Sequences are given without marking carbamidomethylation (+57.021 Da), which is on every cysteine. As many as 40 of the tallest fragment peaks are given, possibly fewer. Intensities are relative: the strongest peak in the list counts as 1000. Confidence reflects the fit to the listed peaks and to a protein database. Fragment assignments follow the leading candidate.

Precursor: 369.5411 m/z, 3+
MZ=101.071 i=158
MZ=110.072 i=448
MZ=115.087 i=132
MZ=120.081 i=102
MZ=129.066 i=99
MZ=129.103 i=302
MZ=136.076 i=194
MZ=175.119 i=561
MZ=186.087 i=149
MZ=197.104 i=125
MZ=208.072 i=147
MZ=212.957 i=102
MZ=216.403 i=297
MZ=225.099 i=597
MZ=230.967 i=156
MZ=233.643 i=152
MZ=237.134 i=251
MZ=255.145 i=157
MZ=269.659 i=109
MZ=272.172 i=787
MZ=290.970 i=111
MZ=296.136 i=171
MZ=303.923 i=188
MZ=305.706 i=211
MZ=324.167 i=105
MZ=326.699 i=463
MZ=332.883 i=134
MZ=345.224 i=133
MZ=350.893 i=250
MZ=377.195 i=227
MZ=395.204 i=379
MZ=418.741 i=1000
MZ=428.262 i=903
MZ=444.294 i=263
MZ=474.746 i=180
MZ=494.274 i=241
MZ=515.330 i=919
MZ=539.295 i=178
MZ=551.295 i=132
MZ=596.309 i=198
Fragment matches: y1 +R 175.119, y2 +P 272.172, y4 +GV 428.262, b2 +VH 237.134, b3 +S 324.167, b4 +A 395.204, b5 +V 494.274, b6 +G 551.295, y2-NH3 255.145, y5-NH3 539.295, b4-H2O 377.195, internal-GQ 186.087, internal-HS-CO 197.104, internal-HS 225.099, internal-HSA 296.136, immonium Q 101.071, immonium H 110.072
Candidates: {"VHSAVGQGVPR": 0.99}
Molecular formula: C47H79N17O14
Monoisotopic mass: 1105.5992 Da
Precursor error: +2.0 ppm
Matched intensity: 49%
Source protein: TBC1 domain family member 1 (Tbc1d1, Q60949)
Precursor neutral mass: 1105.601 Da
Residues the ladder does not order: V1-H2, G8-V9

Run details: This sample is of Mus musculus origin. Conditions of this sample: genotype: wild type; health: healthy. Protein cleavage by trypsin. Acquisition details: instrument Q Exactive HF-X, fragmentation HCD.